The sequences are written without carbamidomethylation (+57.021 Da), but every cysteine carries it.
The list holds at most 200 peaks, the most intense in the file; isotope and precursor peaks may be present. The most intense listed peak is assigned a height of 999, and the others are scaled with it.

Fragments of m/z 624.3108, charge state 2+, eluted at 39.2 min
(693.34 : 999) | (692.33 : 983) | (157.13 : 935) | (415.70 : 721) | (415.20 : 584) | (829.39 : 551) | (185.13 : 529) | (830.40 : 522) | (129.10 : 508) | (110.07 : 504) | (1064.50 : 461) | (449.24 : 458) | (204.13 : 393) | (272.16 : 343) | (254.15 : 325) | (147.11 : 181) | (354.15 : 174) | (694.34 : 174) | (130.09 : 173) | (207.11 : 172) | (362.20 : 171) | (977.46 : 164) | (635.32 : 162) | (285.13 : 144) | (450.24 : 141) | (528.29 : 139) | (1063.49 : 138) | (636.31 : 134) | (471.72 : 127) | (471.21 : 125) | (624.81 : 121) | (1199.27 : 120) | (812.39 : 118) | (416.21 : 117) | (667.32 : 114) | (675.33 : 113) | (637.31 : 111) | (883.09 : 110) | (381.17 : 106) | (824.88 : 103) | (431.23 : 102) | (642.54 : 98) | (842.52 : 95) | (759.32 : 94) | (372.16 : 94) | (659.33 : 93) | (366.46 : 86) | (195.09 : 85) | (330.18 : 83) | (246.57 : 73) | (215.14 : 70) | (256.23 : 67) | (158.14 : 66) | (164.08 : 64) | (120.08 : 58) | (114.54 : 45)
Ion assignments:
y(1)+: 147.11
y(2)+: 204.13
y(4)+: 362.20
y(5)+: 449.24
y(6)+: 635.32
y(7)+: 692.33
y(8)+: 829.39
y(8)++: 415.20
y(10)+: 1063.49
b(2)+: 185.13
b(3)+: 272.16
y(1)-H2O+: 129.10
y(1)-NH3+: 130.09
y(5)-H2O+: 431.23
b(3)-H2O+: 254.15
a(2)+: 157.13
internal HG: 195.09
internal FH: 285.13
internal HGW: 381.17
immonium H: 110.07
immonium F: 120.08
a(2)+ isotope: 158.14
y(5)+ isotope: 450.24
y(6)+ isotope: 636.31
y(8)+ isotope: 830.40
Putative IDs:
* ALSFHGWSGTGK: very strong
Elemental formula: C57H82N16O16 | Calculated mass: 1246.6095 Da | Protein: Torsin-3A (TOR3A, Q9H497) | Position in protein: 162-173 | Neutral mass: 1246.607 Da

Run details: The analysed material came from Homo sapiens. Note that fragmentation was by HCD.